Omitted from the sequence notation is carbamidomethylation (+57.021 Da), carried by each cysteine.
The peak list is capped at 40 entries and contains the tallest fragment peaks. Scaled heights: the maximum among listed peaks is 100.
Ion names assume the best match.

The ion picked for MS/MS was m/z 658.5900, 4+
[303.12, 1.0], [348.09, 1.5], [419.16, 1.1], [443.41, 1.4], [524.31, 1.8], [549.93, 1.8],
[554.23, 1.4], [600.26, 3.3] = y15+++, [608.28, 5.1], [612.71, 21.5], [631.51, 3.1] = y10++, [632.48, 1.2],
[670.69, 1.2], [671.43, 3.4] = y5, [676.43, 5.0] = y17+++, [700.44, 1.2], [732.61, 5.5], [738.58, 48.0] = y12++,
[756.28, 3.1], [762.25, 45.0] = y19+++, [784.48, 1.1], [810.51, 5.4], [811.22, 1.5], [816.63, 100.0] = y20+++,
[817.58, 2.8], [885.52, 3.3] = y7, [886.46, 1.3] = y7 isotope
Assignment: ALYAWNN[+0.9840]GHQTLYNVTLFHVIR
Probability: 65%
Runners-up: ALYAWN[+0.9840]NGHQTLYNVTLFHVIR 15%
Precursor neutral mass: 2630.331 Da

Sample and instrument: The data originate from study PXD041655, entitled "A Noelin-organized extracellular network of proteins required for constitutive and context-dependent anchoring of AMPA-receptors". The study's record names Mus musculus and Rattus norvegicus. Conditions of this sample: method: Orbitrap Elite, nanoLC-MS/MS, CID top-10, positive; genotype: wild type; treatment: affinity purification with anti-His-tag antibody. Enzyme: trypsin. Peptide fragmentation: CID. MS2 resolution: low (0.5 m/z tolerance).